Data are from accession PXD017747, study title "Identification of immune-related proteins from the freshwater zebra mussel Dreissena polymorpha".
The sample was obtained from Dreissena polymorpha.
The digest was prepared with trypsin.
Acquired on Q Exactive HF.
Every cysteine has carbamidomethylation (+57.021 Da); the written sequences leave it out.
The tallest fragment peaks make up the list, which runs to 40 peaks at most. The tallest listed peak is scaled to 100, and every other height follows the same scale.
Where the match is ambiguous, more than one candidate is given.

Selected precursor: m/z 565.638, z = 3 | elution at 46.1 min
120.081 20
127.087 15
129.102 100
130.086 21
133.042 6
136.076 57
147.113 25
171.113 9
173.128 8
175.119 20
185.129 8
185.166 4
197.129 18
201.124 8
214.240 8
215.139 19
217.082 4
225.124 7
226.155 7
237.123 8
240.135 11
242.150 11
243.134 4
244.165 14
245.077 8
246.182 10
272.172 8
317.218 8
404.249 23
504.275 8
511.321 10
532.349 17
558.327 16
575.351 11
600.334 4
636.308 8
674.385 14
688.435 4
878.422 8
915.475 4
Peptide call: LEKGATYDEIK[Carbamyl]SAVK
ID confidence: 90%
Other contenders: none in contention
Chemical formula: C74H123N19O26; Calculated mass: 1693.8887 Da; Cleavages seen: 9 of 14; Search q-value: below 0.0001; Measured neutral mass: 1693.892 Da
Annotation:
- 129.102: y1-H2O
- 136.076: immonium Y
- 147.113: y1
- 404.249: y4
- 130.086: y1-NH3
- 215.139: a2
- 558.327: y5-NH3
- 575.351: y5
- 246.182: y2
- 317.218: y3
- 878.422: b8
- 225.124: b2-H2O
- 688.435: y6
- 915.475: y8-NH3
- 243.134: b2
- 600.334: b6